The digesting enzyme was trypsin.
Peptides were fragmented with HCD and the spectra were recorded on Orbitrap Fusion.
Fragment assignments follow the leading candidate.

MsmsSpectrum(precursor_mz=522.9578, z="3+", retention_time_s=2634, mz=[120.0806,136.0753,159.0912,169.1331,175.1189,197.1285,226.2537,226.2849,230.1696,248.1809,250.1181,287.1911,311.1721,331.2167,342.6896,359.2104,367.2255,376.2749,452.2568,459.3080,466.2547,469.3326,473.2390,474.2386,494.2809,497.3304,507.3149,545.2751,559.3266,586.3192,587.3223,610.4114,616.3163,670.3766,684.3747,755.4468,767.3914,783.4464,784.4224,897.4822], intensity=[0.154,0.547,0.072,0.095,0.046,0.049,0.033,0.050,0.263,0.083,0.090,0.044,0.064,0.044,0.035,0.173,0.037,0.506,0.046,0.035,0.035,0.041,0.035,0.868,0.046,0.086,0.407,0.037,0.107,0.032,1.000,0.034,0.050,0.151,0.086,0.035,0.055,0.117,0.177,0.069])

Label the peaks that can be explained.
376.27 [y1] | 507.31 [y2] | 670.38 [y3] | 784.42 [y4] | 359.21 [b1] | 474.24 [b2] | 587.32 [b3] | 684.37 [b4] | 783.45 [b5] | 897.48 [b6] | 767.39 [y4-NH3] | 331.22 [a1] | 559.33 [a3] | 755.45 [a5] | 169.13 [internal PV-CO] | 197.13 [internal PV] | 311.17 [internal PVN] | 136.08 [Y immonium] | 230.17 [tag ion]

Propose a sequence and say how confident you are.
  [TMT6plex]-EDIPVNYMK[TMT6plex]	0.99

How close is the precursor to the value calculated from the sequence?
The expected m/z is 522.9582, making the error -0.9 ppm.

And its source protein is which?
Beta-hexosaminidase subunit alpha (HEXA, P06865), residues 394 to 402.

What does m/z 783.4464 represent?
The peak at m/z 783.4464 belongs to b5, i.e. the first 5 residues (EDIPV), charge 1+.

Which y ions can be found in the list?
y1, y2, y3 and y4.